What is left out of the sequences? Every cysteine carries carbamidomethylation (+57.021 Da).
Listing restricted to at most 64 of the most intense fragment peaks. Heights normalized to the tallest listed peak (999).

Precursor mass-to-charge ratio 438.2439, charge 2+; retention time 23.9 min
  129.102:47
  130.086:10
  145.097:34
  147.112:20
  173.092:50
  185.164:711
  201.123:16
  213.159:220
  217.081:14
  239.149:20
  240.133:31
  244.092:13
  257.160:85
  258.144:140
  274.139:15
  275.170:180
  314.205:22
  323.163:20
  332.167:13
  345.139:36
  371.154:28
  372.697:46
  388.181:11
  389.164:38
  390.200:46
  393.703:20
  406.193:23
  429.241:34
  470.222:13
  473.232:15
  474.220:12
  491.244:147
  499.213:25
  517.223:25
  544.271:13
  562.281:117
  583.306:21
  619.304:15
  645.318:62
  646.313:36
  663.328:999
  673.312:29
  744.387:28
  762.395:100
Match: LVTATDQK
Chance of being right: 0.99
Modifications: none
Molecular formula: C37H66N10O14
Calculated monoisotopic mass: 874.4760 Da
Matched intensity: 92%
Species: Homo sapiens
Order not fixed by the main ion series: none
Fragment assignments:
  129.102:47 (y1-H2O)
  130.086:10 (y1-NH3)
  145.097:34 (TA-CO internal)
  147.112:20 (y1)
  173.092:50 (TA internal)
  185.164:711 (a2)
  201.123:16 (VT internal)
  213.159:220 (b2)
  217.081:14 (TD internal)
  239.149:20 (n/a)
  240.133:31 (n/a)
  244.092:13 (DQ internal)
  257.160:85 (y2-H2O)
  258.144:140 (y2-NH3)
  274.139:15 (TAT internal)
  275.170:180 (y2)
  314.205:22 (b3)
  323.163:20 (y6-H2O++)
  332.167:13 (y6++)
  345.139:36 (TDQ internal)
  371.154:28 (n/a)
  372.697:46 (y7-H2O++)
  388.181:11 (n/a)
  389.164:38 (TATD internal)
  390.200:46 (y3)
  393.703:20 (n/a)
  406.193:23 (n/a)
  429.241:34 (prec-H2O++)
  470.222:13 (n/a)
  473.232:15 (y4-H2O)
  474.220:12 (y4-NH3)
  491.244:147 (y4)
  499.213:25 (n/a)
  517.223:25 (n/a)
  544.271:13 (y5-H2O)
  562.281:117 (y5)
  583.306:21 (b6-H2O)
  619.304:15 (n/a)
  645.318:62 (y6-H2O)
  646.313:36 (n/a)
  663.328:999 (y6)
  673.312:29 (n/a)
  744.387:28 (y7-H2O)
  762.395:100 (y7)

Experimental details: Organism: Homo sapiens. Which fragmentation method? HCD.